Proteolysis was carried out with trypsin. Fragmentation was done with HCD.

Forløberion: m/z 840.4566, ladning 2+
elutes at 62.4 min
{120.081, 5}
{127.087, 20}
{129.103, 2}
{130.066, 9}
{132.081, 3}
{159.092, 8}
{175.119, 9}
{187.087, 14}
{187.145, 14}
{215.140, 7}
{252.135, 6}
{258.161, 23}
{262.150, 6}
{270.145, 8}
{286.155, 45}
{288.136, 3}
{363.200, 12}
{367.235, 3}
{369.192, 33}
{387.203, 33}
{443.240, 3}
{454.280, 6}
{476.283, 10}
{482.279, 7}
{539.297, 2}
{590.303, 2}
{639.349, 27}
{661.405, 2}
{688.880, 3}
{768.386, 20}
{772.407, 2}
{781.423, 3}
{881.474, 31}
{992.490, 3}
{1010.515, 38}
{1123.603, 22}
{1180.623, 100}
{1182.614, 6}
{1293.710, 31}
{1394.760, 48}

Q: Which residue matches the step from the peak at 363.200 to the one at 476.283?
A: The distance between the peaks is 113.083, which fits the residue mass of leucine or isoleucine (L/I), 113.084.

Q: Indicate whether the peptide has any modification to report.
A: No modification to report.

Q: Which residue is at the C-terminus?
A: That is arginine (R).

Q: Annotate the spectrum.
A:
- y1 +R, 175.12
- y2 +S, 262.15
- y3 +T, 363.20
- y4 +L, 476.28
- y5 +Y, 639.35
- y6 +E, 768.39
- y7 +L, 881.47
- y8 +E, 1010.52
- y9 +L, 1123.60
- y10 +G, 1180.62
- y11 +I, 1293.71
- y12 +T, 1394.76
- b2 +VW, 286.16
- b3 +T, 387.20
- y12-H2O^2, 688.88
- b3-H2O, 369.19
- b4-H2O, 482.28
- b5-H2O, 539.30
- b7-H2O, 781.42
- a2, 258.16
- internal TI-CO, 187.15
- internal TI, 215.14
- internal WT, 288.14
- imm W, 159.09

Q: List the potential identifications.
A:
1) VWTIGLELEYLTSR, probability 99%

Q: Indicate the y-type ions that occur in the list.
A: y1, y2, y3, y4, y5, y6, y7, y8, y9, y10, y11 and y12.